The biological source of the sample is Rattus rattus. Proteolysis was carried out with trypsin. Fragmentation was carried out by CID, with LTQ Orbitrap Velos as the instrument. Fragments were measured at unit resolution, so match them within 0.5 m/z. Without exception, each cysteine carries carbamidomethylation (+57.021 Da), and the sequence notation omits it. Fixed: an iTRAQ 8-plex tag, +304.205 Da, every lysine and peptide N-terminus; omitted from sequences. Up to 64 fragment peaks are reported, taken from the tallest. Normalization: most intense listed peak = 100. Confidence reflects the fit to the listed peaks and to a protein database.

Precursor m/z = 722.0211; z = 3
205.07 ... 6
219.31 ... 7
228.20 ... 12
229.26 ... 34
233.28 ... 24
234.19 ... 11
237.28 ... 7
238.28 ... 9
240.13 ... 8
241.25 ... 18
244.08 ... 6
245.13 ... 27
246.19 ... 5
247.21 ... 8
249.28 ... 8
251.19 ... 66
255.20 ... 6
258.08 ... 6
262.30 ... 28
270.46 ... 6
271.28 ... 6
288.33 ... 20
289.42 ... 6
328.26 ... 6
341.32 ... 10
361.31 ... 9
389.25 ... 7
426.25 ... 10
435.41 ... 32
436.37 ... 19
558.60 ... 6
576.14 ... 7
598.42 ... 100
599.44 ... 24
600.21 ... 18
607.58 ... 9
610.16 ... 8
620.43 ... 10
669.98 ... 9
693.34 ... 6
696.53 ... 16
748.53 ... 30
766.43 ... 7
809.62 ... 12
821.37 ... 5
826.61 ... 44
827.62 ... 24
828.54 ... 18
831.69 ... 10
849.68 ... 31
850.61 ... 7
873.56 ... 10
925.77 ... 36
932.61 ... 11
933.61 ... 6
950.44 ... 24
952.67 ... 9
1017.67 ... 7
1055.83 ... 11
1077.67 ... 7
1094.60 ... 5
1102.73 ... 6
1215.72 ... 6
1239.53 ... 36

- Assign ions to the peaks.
  y4 598.42 | y6 826.61 | b8 1239.53 | y7 925.77 | y3 435.41 | b5 849.68 | b4 748.53 | y6 13C 827.62 | y4 13C 599.44 | y2 288.33 | y5-NH3 696.53 | y6-NH3 809.62 | b6-H2O 932.61 | b3 or b8 2+ 620.43 | b9 2+ 669.98 | b5 13C 850.61 | y2-NH3 271.28

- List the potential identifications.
  #1 ADEQTTCEVLDYFLR: very high, 99%

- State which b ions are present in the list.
  b4, b5, b8 and b9.

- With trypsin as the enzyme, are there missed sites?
  No.

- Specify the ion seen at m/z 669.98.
  m/z 669.98, ion b9 2+, the first 9 residues (ADEQTTCEV), charge 2+.

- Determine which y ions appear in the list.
  y2, y3, y4, y6 and y7.